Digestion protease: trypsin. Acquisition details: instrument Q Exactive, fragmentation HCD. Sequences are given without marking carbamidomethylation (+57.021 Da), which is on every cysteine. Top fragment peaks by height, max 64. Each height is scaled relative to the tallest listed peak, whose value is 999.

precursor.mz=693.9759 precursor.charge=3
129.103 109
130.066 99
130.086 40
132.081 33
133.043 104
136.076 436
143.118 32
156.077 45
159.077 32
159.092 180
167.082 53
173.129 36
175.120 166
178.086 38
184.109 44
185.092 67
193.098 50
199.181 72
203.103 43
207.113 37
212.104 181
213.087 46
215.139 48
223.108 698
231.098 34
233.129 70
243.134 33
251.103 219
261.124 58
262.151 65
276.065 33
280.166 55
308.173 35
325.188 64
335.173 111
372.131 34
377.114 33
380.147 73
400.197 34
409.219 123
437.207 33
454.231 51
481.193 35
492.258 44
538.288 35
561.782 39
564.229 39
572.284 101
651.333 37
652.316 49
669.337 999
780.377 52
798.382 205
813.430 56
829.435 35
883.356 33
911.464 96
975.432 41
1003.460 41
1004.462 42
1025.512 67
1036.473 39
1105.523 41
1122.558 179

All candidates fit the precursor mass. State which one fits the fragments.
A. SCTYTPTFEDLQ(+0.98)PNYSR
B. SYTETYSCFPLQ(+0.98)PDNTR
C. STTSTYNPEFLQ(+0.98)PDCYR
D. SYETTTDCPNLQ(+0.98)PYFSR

Answer: D

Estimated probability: 0.99
Peak assignments: 175.120 = y1 +R, 262.151 = y2 +S, 409.219 = y3 +F, 572.284 = y4 +Y, 669.337 = y5 +P, 335.173 = y5(2+), 798.382 = y6 +Q(+0.98), 911.464 = y7 +L, 1025.512 = y8 +N, 1122.558 = y9 +P, 561.782 = y9(2+), 251.103 = b2 +SY, 380.147 = b3 +E, 481.193 = b4 +T, 651.333 = y5-H2O, 652.316 = y5-NH3, 780.377 = y6-H2O, 1105.523 = y9-NH3, 564.229 = b5-H2O, 223.108 = a2, 184.109 = PN-CO internal, 185.092 = TT-H2O internal, 203.103 = TT internal, 212.104 = PN internal, 213.087 = ET-H2O internal, 215.139 = LQ(+0.98)-CO internal, 231.098 = ET internal, 233.129 = PY-CO internal, 243.134 = LQ(+0.98) internal, 261.124 = PY internal, 276.065 = DC internal, 325.188 = PNL internal, 372.131 = CPN internal, 377.114 = TDC internal, 454.231 = PNLQ(+0.98) internal, 133.043 = Imm-C(cam), 136.076 = Imm-Y